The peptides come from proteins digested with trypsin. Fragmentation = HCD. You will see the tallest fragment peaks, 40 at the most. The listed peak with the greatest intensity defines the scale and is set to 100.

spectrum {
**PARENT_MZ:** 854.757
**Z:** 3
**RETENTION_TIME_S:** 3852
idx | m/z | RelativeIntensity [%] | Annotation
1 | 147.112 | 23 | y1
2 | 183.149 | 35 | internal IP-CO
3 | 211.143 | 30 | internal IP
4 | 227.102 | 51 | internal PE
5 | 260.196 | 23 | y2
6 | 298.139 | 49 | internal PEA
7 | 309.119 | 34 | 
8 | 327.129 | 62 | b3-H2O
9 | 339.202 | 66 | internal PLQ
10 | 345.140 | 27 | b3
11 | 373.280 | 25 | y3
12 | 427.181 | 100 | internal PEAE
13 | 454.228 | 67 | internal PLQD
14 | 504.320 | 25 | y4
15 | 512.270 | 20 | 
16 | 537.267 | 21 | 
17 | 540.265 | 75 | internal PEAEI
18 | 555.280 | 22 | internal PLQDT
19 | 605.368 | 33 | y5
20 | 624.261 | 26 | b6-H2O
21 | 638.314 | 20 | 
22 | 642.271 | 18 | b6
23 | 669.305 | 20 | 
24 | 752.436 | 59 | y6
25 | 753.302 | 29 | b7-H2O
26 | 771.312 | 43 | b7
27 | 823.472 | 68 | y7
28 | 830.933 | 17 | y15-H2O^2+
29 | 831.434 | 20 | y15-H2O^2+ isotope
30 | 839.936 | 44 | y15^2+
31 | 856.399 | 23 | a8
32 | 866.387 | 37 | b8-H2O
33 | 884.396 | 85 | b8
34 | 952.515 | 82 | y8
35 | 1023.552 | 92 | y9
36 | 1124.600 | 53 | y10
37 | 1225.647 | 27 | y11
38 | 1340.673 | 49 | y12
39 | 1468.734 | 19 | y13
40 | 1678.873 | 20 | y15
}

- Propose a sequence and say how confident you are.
  ESQPEAEIPLQDTTAEAFTMLLK [very strong]

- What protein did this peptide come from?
  BTB/POZ domain-containing protein 9 (BTBD9, Q96Q07), residues 71 to 93.

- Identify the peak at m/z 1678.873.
  What appears at m/z 1678.873 is y15, namely the last 15 residues (PLQDTTAEAFTMLLK), charge 1+.